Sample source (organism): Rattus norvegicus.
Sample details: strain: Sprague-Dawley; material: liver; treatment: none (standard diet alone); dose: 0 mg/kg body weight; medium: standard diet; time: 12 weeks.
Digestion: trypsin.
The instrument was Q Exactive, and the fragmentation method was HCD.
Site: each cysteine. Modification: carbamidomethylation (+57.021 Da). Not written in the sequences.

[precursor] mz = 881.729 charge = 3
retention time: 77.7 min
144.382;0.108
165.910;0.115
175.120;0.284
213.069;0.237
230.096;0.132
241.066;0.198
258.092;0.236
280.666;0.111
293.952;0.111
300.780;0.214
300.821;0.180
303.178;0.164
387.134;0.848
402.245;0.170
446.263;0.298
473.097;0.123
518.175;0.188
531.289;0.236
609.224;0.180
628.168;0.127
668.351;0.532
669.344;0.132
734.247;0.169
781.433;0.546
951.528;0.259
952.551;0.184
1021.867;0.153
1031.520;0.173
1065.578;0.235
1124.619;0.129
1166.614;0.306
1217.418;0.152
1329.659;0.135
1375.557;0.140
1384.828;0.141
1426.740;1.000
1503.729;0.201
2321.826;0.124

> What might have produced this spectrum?
CPEMTDQAHM(ox)PYTNAVIHEVQR
Confidence: almost certain

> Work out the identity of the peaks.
{"1426.740": "y12", "387.134": "b3", "781.433": "y6", "668.351": "y5", "1166.614": "y10", "175.120": "y1", "951.528": "y8", "258.092": "b2", "531.289": "y4", "1065.578": "y9", "518.175": "b4", "609.224": "b10^2", "402.245": "y3", "734.247": "b6", "303.178": "y2", "230.096": "a2"}

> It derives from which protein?
Cytochrome P450 2D1 (Cyp2d1, P10633), residues 347 to 368; it is shared, with other genes numbering 2.

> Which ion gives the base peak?
mz=1426.740; ion=y12; description=the last 12 residues (PYTNAVIHEVQR), charge 1+